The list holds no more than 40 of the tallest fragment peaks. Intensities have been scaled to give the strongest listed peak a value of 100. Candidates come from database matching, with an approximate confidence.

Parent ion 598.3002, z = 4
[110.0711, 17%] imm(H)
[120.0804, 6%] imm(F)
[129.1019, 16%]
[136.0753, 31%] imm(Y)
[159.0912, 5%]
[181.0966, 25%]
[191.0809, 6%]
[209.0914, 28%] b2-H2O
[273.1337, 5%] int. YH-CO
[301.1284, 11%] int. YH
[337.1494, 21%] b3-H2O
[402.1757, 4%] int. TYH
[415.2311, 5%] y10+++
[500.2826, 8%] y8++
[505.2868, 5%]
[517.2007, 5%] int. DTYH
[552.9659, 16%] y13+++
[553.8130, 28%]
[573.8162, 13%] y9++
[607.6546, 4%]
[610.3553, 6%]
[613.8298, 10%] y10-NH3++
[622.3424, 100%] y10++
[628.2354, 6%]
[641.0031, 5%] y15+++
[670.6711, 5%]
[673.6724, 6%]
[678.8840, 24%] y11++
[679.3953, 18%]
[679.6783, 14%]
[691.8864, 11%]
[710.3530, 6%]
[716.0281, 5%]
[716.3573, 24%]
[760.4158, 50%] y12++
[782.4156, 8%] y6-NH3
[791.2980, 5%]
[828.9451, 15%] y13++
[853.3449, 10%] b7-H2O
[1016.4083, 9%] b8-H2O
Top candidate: EPQDTYHYLPFSLPHRRPH
How sure: highly likely
Competing matches: -
PTMs: none
Molecular formula: C110H156N32O29
Theoretical neutral mass: 2389.1716 Da
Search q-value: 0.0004
Organism: Homo sapiens
Measured neutral mass: 2389.172 Da
Order not shown by the fragments: E1-D4, T5-Y6, S12-H19

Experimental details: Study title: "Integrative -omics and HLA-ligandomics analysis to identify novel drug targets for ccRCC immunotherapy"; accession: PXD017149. Sample organism: Homo sapiens. Experimental condition: material: tumor tissue; clinical group: clear cell renal cell carcinoma; extract: HLA class II peptides (Tü39 and L243 immunoprecipitation). Take into account that no protease digestion was applied to these peptides. Recorded with HCD fragmentation (instrument: LTQ Orbitrap).